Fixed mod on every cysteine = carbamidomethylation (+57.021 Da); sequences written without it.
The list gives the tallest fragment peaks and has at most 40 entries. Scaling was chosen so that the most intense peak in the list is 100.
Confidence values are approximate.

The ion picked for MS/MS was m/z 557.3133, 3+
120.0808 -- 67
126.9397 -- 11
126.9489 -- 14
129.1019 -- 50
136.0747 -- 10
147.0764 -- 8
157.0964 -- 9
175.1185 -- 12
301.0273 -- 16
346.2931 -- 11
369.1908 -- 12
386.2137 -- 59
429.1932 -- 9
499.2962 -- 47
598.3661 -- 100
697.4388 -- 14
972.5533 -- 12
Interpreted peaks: y1 +R (175.1185) | y3 +PN (386.2137) | y4 +L (499.2962) | y5 +V (598.3661) | y6 +V (697.4388) | y9 +AGF (972.5533) | b2 +GV (157.0964) | y3-NH3 (369.1908) | a2 (129.1019) | internal DDVV (429.1932) | imm. F (120.0808)
Potential peptides:
  GVIDDVVAGFVVLPNR, probability 0.90
Modified residues: none
Formula: C76H124N20O22
Calculated mass: 1668.9199 Da
Precursor mass error: -1.1 ppm
Matched intensity: 85%
Backbone bonds with an ion: 7 of 15
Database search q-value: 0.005
Residues the ladder does not order: G1-V2, I3-V7, A8-F10, P14-N15

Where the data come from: Protease: trypsin. Fragmentation | HCD.